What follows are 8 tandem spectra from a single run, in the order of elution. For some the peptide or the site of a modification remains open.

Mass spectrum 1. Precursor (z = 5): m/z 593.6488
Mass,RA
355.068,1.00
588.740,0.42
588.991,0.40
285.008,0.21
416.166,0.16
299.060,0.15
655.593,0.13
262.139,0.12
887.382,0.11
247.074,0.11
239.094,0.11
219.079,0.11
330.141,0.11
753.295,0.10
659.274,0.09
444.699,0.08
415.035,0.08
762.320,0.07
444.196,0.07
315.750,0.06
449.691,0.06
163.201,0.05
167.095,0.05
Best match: not identified

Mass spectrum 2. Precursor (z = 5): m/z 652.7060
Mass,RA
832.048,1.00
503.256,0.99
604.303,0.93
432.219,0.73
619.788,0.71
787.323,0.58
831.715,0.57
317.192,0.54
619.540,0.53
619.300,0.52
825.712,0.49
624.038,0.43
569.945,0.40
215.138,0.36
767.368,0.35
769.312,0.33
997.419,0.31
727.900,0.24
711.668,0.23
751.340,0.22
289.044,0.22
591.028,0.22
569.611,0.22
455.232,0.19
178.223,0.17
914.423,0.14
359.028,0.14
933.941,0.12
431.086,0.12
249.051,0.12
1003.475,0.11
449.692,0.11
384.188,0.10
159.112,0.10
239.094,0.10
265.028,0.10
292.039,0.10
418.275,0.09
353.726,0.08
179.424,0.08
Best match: EIEHYDARVAAERESQHQLDDYTADAAR
Assignment confidence: 0.90
PTMs: none
Order not shown by the fragments: E1-D6, A7-H17, Q18-L19, A26-R28
Labelled peaks: 832.048 = b(21)^3+ 13C, 503.256 = y(5), 604.303 = y(6), 432.219 = y(4), 619.788 = y(11)^2+, 787.323 = b(6), 831.715 = b(21)^3+, 317.192 = y(3), 619.300 = b(11)-18^2+, 215.138 = a(2), 767.368 = y(7), 769.312 = b(6)-18, 997.419 = y(9), 933.941 = b(16)-18^2+, 384.188 = y(7)^2+

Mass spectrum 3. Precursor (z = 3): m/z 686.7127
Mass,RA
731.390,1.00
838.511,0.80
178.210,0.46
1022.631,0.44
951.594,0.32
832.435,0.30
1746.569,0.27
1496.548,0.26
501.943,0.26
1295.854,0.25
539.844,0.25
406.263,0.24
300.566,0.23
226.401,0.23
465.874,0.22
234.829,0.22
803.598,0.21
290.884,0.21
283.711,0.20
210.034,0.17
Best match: LTGRSPILLAGM[+15.9949]TPTTVDAK
Assignment confidence: 0.90
PTMs: oxidation on M12
Order not shown by the fragments: L1-L8, G11-M12, P14-K20
Labelled peaks: 731.390 = y(7), 838.511 = b(8), 1022.631 = b(10), 951.594 = b(9), 832.435 = y(8)

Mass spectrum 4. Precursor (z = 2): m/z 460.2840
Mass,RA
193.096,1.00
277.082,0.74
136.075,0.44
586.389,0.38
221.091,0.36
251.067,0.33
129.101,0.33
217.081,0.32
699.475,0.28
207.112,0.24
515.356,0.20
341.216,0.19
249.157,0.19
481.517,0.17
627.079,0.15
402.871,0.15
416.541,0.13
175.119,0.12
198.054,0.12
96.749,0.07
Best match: GYLAVAVVK
Assignment confidence: 0.85
Other possibilities: other, 0.15
PTMs: none
Order not shown by the fragments: G1-Y2, V5-K9
Labelled peaks: 193.096 = a(2), 136.075 = imm. Y, 586.389 = y(6), 221.091 = b(2), 129.101 = y(1)-18, 699.475 = y(7), 515.356 = y(5), 341.216 = internal AVAV

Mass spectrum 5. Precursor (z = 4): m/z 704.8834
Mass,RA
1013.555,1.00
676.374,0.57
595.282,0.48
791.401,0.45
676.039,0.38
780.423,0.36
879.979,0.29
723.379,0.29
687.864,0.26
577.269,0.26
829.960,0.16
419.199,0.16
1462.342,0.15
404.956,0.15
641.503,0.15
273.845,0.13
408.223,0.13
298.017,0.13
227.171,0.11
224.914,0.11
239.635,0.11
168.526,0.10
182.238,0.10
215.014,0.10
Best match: EHAVASPVPGLTVIAGGKYTTYRVMAK
Assignment confidence: 0.60
Other possibilities: other, 0.40
Labelled peaks: 1013.555 = y(19)^2+, 676.374 = y(19)^3+ 13C, 595.282 = b(6), 791.401 = b(8), 676.039 = y(19)^3+, 879.979 = y(16)^2+, 723.379 = y(13)^2+, 687.864 = y(12)^2+, 577.269 = b(6)-18, 419.199 = b(4)-18

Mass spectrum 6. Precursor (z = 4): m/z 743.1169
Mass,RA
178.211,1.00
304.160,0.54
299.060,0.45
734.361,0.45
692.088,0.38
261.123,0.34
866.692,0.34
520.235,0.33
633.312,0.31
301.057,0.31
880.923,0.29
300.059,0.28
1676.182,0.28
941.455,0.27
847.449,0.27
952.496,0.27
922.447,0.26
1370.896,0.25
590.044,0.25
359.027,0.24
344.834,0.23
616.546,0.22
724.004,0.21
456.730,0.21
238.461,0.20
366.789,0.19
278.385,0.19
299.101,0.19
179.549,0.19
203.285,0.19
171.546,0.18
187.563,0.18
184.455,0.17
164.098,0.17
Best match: FGPYVTDGETNASLRKGDDVLTITDER
Assignment confidence: 0.90
PTMs: none
Order not shown by the fragments: P3-V20, T24-D25, E26-R27
Labelled peaks: 304.160 = y(2), 734.361 = y(6), 692.088 = y(25)^4+, 520.235 = y(4), 633.312 = y(5), 941.455 = y(26)^3+, 847.449 = y(7), 922.447 = y(25)^3+

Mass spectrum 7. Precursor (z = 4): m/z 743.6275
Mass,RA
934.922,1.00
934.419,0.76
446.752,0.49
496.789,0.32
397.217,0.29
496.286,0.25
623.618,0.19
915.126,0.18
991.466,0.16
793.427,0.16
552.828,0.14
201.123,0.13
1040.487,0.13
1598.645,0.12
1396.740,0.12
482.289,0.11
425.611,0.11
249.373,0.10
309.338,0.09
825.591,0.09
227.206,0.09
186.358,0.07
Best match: DIASRLHVVLPGSPNRGMFGGDGAYGEAK
Assignment confidence: 0.60
Other possibilities: other, 0.40
Labelled peaks: 934.922 = y(19)^2+ 13C, 934.419 = y(19)^2+, 446.752 = b(8)^2+, 397.217 = b(7)^2+, 496.286 = b(9)^2+, 915.126 = y(27)^3+, 793.427 = b(7), 552.828 = b(10)^2+, 201.123 = a(2), 1040.487 = y(21)^2+

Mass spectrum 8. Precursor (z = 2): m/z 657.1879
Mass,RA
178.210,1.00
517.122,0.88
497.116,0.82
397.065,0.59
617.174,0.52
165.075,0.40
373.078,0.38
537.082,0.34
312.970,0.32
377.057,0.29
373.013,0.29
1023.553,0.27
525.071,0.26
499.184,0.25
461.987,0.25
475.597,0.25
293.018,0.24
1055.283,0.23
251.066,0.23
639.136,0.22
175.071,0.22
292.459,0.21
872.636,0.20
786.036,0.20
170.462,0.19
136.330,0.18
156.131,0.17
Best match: no peptide assigned

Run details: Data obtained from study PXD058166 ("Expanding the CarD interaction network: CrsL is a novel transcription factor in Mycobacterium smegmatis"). Source organism: Mycolicibacterium smegmatis. Anti-FLAG M2 resin immunoprecipitation from lysates, elution with 3x FLAG peptide, tryptic digestion; nanoLC on Acclaim PepMap100 50 cm column coupled to Orbitrap Fusion Lumos, label-free. Sample details: material: cells; genotype: wild type (untagged); time: exponential phase (6 h); medium: Middlebrook 7H9 with 0.2% glycerol and 0.05% Tween 80; extract: anti-FLAG immunoprecipitation eluate. Proteolysis was carried out with trypsin. These are HCD spectra acquired on Orbitrap Fusion Lumos.